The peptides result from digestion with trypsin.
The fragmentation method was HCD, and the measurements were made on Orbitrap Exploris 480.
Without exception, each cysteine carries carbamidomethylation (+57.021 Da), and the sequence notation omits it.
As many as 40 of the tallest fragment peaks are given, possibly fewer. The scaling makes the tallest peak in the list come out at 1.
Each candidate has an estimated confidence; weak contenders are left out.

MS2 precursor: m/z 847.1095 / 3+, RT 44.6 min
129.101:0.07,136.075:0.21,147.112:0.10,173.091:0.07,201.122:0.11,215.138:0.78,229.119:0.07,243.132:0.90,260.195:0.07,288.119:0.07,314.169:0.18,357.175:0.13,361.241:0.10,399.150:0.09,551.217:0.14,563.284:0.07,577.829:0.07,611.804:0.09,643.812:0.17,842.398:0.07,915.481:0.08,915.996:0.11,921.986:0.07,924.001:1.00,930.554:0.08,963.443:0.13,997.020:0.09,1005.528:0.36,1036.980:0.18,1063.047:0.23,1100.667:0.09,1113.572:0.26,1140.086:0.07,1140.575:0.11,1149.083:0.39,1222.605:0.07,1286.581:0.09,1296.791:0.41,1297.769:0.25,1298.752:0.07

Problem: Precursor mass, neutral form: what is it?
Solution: Using (m/z − 1.00728) × 3, the mass is 2538.307 Da.

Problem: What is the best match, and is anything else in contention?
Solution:
1) LEATDYPSDNHPVAVQSLLQTIK	very high

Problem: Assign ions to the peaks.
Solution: 129.101 = y1-18, 136.075 = imm Y, 147.112 = y1, 173.091 = int. AT, 201.122 = int. SL, 215.138 = a2, 243.132 = b2, 260.195 = y2, 288.119 = int. ATD, 314.169 = b3, 361.241 = y3, 551.217 = int. PSDNH, 915.481 = y17-17^2, 924.001 = y17^2, 930.554 = y8, 997.020 = y18-17^2, 1005.528 = y18^2, 1063.047 = y19^2, 1100.667 = y10, 1113.572 = y20^2, 1140.086 = y21-18^2, 1149.083 = y21^2, 1296.791 = y12